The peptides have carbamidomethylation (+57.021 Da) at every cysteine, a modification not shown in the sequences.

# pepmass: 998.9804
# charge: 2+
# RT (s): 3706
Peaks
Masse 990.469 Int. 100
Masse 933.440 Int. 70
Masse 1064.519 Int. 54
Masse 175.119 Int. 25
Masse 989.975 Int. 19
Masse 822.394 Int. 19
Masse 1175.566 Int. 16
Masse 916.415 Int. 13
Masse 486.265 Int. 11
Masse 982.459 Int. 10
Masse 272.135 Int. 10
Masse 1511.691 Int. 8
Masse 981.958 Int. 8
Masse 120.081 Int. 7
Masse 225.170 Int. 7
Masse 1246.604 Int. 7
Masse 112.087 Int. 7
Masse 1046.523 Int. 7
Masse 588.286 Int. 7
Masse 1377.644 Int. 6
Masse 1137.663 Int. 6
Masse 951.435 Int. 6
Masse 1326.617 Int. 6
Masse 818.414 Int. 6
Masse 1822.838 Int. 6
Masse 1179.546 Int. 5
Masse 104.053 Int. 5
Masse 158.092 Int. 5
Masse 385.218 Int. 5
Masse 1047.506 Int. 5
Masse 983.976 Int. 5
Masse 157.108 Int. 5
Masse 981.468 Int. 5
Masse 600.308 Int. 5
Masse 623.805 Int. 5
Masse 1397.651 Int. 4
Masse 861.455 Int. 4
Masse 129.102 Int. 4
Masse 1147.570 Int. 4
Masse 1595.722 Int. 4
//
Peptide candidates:
- RLSENAFDLEAMSMLNR (99%)
Modified residues: none | Molecular formula: C83H137N25O28S2 | Calculated mass: 1995.9506 Da | Error: -2.2 ppm | Protein's organism: Homo sapiens | Order taken from the database: R1-E4, S13-M14, L15-N16
Assigned peaks:
104.053,imm M
112.087,imm R-NH3
120.081,imm F
157.108,y1-H2O
158.092,y1-NH3
175.119,y1
272.135,y2-NH3
385.218,y3-NH3
486.265,b4
588.286,b10 2+
600.308,b5
623.805,b11 2+
818.414,b7
822.394,y7
916.415,b8-NH3
933.440,b8
951.435,y8
989.975,parent-H2O 2+
990.469,parent-NH3 2+
1046.523,b9
1064.519,y9
1147.570,a10
1175.566,b10
1179.546,y10
1246.604,b11
1326.617,y11
1377.644,b12
1397.651,y12
1511.691,y13
1595.722,b14
1822.838,b16

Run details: organism=Homo sapiens. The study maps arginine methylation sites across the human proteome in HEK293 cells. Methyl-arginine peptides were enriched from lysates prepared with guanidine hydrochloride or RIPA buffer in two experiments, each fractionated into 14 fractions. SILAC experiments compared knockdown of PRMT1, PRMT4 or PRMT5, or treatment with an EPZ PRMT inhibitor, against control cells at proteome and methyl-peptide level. The sample: strain: HEK293; material: cells; extract: total proteome; method: SILAC labelling; fraction: 01. Digest: trypsin. Ions fragmented via HCD.